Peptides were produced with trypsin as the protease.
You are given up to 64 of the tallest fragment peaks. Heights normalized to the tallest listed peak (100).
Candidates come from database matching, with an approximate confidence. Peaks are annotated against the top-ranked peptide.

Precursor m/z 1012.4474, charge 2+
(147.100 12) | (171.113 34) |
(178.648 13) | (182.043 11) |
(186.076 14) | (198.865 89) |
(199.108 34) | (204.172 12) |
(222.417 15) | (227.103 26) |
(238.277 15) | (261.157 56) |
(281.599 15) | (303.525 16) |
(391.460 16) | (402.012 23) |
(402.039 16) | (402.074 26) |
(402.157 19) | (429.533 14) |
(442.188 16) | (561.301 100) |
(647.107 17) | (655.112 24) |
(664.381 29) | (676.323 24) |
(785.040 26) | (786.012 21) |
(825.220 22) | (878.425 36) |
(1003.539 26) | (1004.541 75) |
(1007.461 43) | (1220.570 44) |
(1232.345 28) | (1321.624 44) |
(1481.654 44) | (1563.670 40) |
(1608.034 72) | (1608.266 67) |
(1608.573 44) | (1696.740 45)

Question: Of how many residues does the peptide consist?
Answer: Residues: 19.

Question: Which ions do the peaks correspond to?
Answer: y2 +NK (261.157); y5 +GDK (561.301); y6 +D (676.323); y8 +TT (878.425); y9 +E (1007.461); y11 +NV (1220.570); y12 +T (1321.624); y13 +C(cam) (1481.654); y16 +GSA (1696.740); b2 +TP (199.108); a2 (171.113)

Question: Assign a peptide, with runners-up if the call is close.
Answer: TPEGSAC(cam)TNVETTDGDKNK (prob. 99%)

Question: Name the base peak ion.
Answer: At m/z 561.301: y5, corresponding to the last 5 residues (GDKNK), charge 1+.

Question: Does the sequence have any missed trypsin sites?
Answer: The number of missed sites is 1: after K17.

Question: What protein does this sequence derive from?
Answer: 26S proteasome non-ATPase regulatory subunit 1 (A0A5K4FCI3), residues 312 to 330.